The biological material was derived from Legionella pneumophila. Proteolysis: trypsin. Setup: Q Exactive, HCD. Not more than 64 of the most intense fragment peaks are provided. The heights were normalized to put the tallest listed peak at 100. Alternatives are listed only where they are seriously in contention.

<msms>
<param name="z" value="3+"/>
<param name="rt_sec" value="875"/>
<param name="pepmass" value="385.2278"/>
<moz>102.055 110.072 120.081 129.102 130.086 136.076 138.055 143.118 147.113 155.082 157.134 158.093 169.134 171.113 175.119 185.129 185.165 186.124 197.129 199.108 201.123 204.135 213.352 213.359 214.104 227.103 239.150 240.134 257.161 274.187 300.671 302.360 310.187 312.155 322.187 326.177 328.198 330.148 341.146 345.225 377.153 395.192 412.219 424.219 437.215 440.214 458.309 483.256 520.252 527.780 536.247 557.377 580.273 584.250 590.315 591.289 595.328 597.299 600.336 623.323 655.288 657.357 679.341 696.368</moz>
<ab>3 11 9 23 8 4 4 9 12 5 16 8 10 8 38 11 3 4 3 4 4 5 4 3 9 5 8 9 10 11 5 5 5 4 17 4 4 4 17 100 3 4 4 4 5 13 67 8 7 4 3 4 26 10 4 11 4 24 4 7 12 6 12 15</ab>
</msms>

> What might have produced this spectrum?
KQPENVIAVR [99%]

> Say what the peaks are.
* 102.055 = immonium E
* 120.081 = b2-H2O^2+
* 143.118 = internal-AV-CO
* 157.134 = internal-IA-CO
* 158.093 = y1-NH3
* 171.113 = internal-AV
* 175.119 = y1
* 185.129 = internal-IA
* 199.108 = internal-PE-CO
* 227.103 = internal-PE
* 239.150 = b2-H2O
* 240.134 = b2-NH3
* 257.161 = b2
* 274.187 = y2
* 328.198 = y3-NH3
* 341.146 = internal-PEN
* 345.225 = y3
* 440.214 = internal-PENV
* 458.309 = y4
* 483.256 = b4
* 557.377 = y5
* 580.273 = b5-NH3
* 597.299 = b5
* 679.341 = b6-NH3
* 696.368 = b6

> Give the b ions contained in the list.
b2, b4, b5 and b6.

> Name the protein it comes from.
Penicillin-binding protein 1A (mrcA, A0A378K646), residues 730 to 739; number of other genes with the same peptide: 5.